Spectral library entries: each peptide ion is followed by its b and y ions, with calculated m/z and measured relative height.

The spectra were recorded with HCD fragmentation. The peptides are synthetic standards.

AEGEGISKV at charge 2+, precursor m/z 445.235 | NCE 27
118.09 Th, 4 "y1"
201.09 Th, 53 "b2"
246.18 Th, 7 "y2"
258.11 Th, 7 "b3"
316.68 Th, 1 "y6 2+"
333.21 Th, 19 "y3"
345.20 Th, 1 "y7 2+"
386.70 Th, 2 "b8 2+"
387.15 Th, 4 "b4"
409.72 Th, 3 "y8 2+"
446.30 Th, 3 "y4"
503.32 Th, 26 "y5"
557.26 Th, 3 "b6"
632.36 Th, 5 "y6"
644.29 Th, 2 "b7"
689.38 Th, 100 "y7"
772.38 Th, 2 "b8"
818.43 Th, 8 "y8"

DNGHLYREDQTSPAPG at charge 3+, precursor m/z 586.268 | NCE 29
173.09 Th, 100 "y2"
244.13 Th, 2 "y3"
424.16 Th, 6 "b4"
537.24 Th, 5 "b5"
550.74 Th, 4 "b9 2+"
614.77 Th, 7 "b10 2+"
665.29 Th, 11 "b11 2+"
700.30 Th, 19 "b6"
708.81 Th, 24 "b12 2+"
757.34 Th, 7 "b13 2+"
792.86 Th, 22 "b14 2+"
856.41 Th, 2 "b7"
1100.48 Th, 4 "b9"
1416.61 Th, 3 "b12"

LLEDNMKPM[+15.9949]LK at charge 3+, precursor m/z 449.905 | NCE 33
147.11 Th, 87 "y1"
227.18 Th, 22 "b2"
260.20 Th, 31 "y2"
407.23 Th, 18 "y3"
439.24 Th, 21 "y7 2+"
496.75 Th, 39 "y8 2+"
504.29 Th, 100 "y4"
561.27 Th, 77 "y9 2+"
617.81 Th, 60 "y10 2+"
632.38 Th, 33 "y5"
763.42 Th, 14 "y6"
877.46 Th, 12 "y7"
992.49 Th, 23 "y8"
1121.53 Th, 6 "y9"

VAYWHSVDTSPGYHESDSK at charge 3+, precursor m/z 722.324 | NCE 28
147.11 Th, 13 "y1"
171.11 Th, 14 "b2"
234.14 Th, 100 "y2"
334.18 Th, 14 "b3"
351.66 Th, 4 "y6 2+"
436.20 Th, 7 "y4"
510.23 Th, 59 "y9 2+"
520.26 Th, 3 "b4"
530.25 Th, 3 "b9 2+"
553.74 Th, 10 "y10 2+"
565.25 Th, 10 "y5"
604.26 Th, 16 "y11 2+"
657.31 Th, 13 "b5"
661.78 Th, 7 "y12 2+"
702.31 Th, 20 "y6"
711.31 Th, 11 "y13 2+"
744.35 Th, 3 "b6"
754.83 Th, 21 "y14 2+"
823.36 Th, 45 "y15 2+"
865.37 Th, 4 "y7"
865.38 Th, 4 "b15 2+"
916.40 Th, 13 "y16 2+"
922.39 Th, 15 "y8"
958.44 Th, 21 "b8"
966.41 Th, 63 "b17 2+"
997.93 Th, 12 "y17 2+"
1019.44 Th, 46 "y9"
1059.49 Th, 4 "b9"
1146.52 Th, 10 "b10"
1508.65 Th, 3 "y14"

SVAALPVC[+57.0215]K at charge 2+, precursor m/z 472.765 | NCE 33
147.11 Th, 4 "y1"
187.11 Th, 38 "b2"
252.14 Th, 2 "y4 2+"
258.14 Th, 20 "b3"
307.14 Th, 48 "y2"
308.68 Th, 2 "y5 2+"
329.18 Th, 7 "b4"
406.21 Th, 6 "y3"
503.26 Th, 100 "y4"
616.35 Th, 18 "y5"
687.39 Th, 12 "y6"
758.42 Th, 41 "y7"